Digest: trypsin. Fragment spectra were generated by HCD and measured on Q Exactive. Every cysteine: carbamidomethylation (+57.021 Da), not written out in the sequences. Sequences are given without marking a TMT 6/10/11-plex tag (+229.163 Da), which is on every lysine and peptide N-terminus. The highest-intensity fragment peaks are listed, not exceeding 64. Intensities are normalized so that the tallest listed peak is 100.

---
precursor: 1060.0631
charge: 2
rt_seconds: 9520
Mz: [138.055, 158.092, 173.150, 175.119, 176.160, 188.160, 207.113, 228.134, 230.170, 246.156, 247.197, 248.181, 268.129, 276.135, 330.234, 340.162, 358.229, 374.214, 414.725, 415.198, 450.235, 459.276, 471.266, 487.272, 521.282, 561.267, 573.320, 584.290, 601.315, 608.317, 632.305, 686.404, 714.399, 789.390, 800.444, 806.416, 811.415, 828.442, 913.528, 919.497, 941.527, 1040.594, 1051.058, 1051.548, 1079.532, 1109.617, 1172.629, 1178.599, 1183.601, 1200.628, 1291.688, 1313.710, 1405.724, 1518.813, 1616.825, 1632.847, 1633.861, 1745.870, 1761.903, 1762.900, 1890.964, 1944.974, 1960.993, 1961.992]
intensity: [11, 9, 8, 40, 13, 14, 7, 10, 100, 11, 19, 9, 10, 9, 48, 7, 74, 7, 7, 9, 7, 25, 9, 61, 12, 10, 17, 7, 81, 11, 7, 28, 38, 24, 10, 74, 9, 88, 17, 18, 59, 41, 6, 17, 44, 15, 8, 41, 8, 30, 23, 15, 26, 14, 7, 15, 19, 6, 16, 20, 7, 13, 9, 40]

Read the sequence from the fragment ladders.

The neutral mass calculated from the precursor m/z 1060.0631 and charge 2+ is 2118.112 Da.

Take water plus a proton (19.018) as the start and read the y series from the C-terminus:
y1 175.119: +156.101 = R
y2 246.156: +71.037 = A
y3 374.214: +128.058 = Q
y4 521.282: +147.068 = F
y5 608.317: +87.035 = S
y7 806.416: +198.099 = possibly P + T
y8 919.497: +113.081 = L/I
y9 1079.532: +160.035 = C(+57.02)
y10 1178.599: +99.067 = V
y11 1291.688: +113.089 = L/I
y12 1405.724: +114.036 = N
y13 1518.813: +113.089 = L/I
y14 1632.847: +114.034 = N
y15 1761.903: +129.056 = E
From the final y ion to the full peptide (MH+): 357.22 = Q with the terminal +229.16

b ladder, read from the N-terminal end, beginning with a proton (1.007):
b1 358.229: +357.222 = Q with the terminal +229.16
b2 487.272: +129.043 = E
b3 601.315: +114.043 = N
b4 714.399: +113.084 = L/I
b5 828.442: +114.043 = N
b6 941.527: +113.085 = L/I
b7 1040.594: +99.067 = V
b8 1200.628: +160.034 = C(+57.02)
b9 1313.710: +113.082 = L/I

Together the steps give QENLNLVCL[198.099]SFQAR, with each open stretch written as its mass. L = Leu or Ile.

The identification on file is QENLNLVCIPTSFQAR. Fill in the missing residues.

- PT: calculated 198.100, observed 198.099
Total: 2118.109 Da calculated, 2118.112 Da from the precursor.

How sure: 0.99
Explained peaks: y1-NH3 = 158.092; y1 = 175.119; NL internal = 228.134; cleaved tag = 230.170; y2 = 246.156; FQ internal = 276.135; a1 = 330.234; b1 = 358.229; y3 = 374.214; a2 = 459.276; b2 = 487.272; y4 = 521.282; PTSFQ internal = 561.267; a3 = 573.320; b3-NH3 = 584.290; b3 = 601.315; y5 = 608.317; PTSFQA internal = 632.305; a4 = 686.404; b4 = 714.399; y7-NH3 = 789.390; a5 = 800.444; y7 = 806.416; b5-NH3 = 811.415; b5 = 828.442; a6 = 913.528; y8 = 919.497; b6 = 941.527; b7 = 1040.594; prec-H2O++ = 1051.058; prec-NH3++ = 1051.548; y9 = 1079.532; a8 = 1172.629; y10 = 1178.599; b8-NH3 = 1183.601; b8 = 1200.628; y11 = 1291.688; b9 = 1313.710; y12 = 1405.724; y13 = 1518.813; y14 = 1632.847; y14 isotope = 1633.861; y15 = 1761.903; y15 isotope = 1762.900